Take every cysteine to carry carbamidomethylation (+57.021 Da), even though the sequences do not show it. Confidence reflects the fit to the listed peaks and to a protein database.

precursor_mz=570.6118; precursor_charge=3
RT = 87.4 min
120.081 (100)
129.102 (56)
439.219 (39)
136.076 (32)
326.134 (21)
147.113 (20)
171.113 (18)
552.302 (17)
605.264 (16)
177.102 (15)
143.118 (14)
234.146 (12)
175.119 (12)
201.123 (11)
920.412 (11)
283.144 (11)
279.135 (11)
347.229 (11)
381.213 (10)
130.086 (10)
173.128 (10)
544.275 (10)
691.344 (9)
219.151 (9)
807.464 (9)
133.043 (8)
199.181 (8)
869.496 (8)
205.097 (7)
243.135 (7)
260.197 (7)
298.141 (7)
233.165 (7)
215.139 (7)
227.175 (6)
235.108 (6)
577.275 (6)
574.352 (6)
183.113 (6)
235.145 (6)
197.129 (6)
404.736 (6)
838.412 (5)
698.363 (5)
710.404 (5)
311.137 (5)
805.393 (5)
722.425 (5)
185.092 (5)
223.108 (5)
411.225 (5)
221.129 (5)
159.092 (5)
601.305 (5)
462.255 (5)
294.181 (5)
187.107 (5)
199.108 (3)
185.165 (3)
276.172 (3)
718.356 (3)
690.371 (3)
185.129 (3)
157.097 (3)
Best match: GRDFELSDVFYFSK
Certainty: 99%
Chemical formula: C80H112N18O24 | Precursor mass error: +2.3 ppm | Share of listed intensity explained: 43% | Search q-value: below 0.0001 | Observed mass: 1708.814 Da | Order taken from the database: G1-E5
Identified fragments: Imm-F (120.081); y1-H2O (129.102); y1-NH3 (130.086); Imm-Y (136.076); y1 (147.113); y2 (234.146); y3 (381.213); y4 (544.275); a5 (577.275); b5 (605.264); y5 (691.344); b6 (718.356); b7 (805.393); b8 (920.412)

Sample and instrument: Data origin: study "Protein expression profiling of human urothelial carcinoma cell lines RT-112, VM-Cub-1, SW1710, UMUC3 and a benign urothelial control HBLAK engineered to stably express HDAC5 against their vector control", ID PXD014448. The origin of the sample is Homo sapiens. Experimental condition: strain: SW1710; material: cultured cells; genotype: empty vector control; health: urothelial carcinoma; medium: DMEM GlutaMAX with 10% fetal calf serum. Digestion protease: trypsin. Instrument used: Q Exactive. Fragmentation used: HCD.